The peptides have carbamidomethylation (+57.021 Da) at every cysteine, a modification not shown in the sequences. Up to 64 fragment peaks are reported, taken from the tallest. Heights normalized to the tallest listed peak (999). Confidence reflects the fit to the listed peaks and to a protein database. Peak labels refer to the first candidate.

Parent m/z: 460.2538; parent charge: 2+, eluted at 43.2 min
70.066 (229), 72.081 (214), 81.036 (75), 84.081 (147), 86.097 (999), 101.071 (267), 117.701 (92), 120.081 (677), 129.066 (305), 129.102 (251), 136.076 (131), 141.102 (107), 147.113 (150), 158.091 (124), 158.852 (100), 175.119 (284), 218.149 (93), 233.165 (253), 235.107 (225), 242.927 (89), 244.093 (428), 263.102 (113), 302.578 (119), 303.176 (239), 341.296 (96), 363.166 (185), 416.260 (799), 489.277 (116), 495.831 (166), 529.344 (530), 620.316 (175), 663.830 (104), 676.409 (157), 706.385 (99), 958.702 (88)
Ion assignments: 175.119 [y1] | 303.176 [y3] | 416.260 [y4] | 529.344 [y5] | 676.409 [y6] | 129.066 [b2] | 244.093 [b3] | 158.091 [y1-NH3] | 101.071 [a2] | 235.107 [int DF-CO] | 263.102 [int DF] | 86.097 [immonium L/I] | 120.081 [immonium F]
Matches: {"GADFIIAGR": 0.99}
Mods: none
Chemical formula: C41H66N12O12
Monoisotopic mass: 918.4923 Da
Precursor mass error: +0.8 ppm
Explained intensity: 63%
Bond coverage: 6 of 8
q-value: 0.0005
Protein: Orotidine 5'-phosphate decarboxylase (ASPBRDRAFT_135933, A0A1L9U6Z1)
Measured neutral mass: 918.493 Da

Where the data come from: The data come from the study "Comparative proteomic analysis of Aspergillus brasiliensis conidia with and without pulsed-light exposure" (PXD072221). The sample analysed here came from Aspergillus brasiliensis CBS 101740. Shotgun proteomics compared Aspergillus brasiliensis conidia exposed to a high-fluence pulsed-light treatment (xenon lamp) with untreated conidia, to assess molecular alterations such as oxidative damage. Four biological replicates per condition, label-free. Recorded for this sample: strain: CBS 101740; material: conidia; treatment: pulsed light; dose: 1.24 J/cm2. The enzyme used for digestion was trypsin. Mass spectrometer used: Q Exactive HF.